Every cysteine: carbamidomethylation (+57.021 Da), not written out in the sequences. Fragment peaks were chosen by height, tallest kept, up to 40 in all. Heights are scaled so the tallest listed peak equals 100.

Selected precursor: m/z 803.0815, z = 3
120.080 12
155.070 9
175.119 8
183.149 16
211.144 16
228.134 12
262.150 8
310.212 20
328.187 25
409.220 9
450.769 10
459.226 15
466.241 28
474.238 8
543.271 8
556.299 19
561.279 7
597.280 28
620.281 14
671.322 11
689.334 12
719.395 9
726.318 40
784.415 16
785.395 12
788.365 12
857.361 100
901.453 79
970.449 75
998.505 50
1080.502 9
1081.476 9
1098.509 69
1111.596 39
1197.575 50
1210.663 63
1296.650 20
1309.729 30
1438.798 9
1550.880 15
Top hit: KQS(ph)PVPALPIVVQLMEMGFSR 90%
PTMs: phosphorylation on S3
Calculated mass: 2406.2205 Da
Precursor mass error: +0.9 ppm
Bond coverage: 15 of 20
Species: Homo sapiens
Neutral mass: 2406.223 Da
Order taken from the database: K1-V5, P6-A7
Identified fragments: 175.119 is y(1), 262.150 is y(2), 409.220 is y(3), 466.241 is y(4), 597.280 is y(5), 726.318 is y(6), 857.361 is y(7), 970.449 is y(8), 1098.509 is y(9), 1197.575 is y(10), 1296.650 is y(11), 620.281 is b(5), 788.365 is b(7), 901.453 is b(8), 998.505 is b(9), 1111.596 is b(10), 556.299 is b(10)^2+, 1210.663 is b(11), 1309.729 is b(12), 719.395 is b(13)^2+, 1550.880 is b(14), 1080.502 is y(9)-H2O, 1081.476 is y(9)-NH3, 120.080 is b(2)-H2O^2+, 450.769 is b(9)-H3PO4^2+, 183.149 is int(LP-CO), 211.144 is int(LP), 228.134 is int(VQ), 310.212 is int(PIV)

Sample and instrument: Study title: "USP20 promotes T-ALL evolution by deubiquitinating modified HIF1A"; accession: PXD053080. The material is from Homo sapiens. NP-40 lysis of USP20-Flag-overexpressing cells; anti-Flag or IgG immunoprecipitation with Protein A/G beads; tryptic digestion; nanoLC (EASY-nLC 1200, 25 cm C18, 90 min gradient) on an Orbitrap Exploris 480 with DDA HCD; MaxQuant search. Protease for the digest: trypsin. MS/MS acquired on Orbitrap Exploris 480. Fragment m/z values are singly charged equivalents where a charge could be assigned, and as recorded otherwise.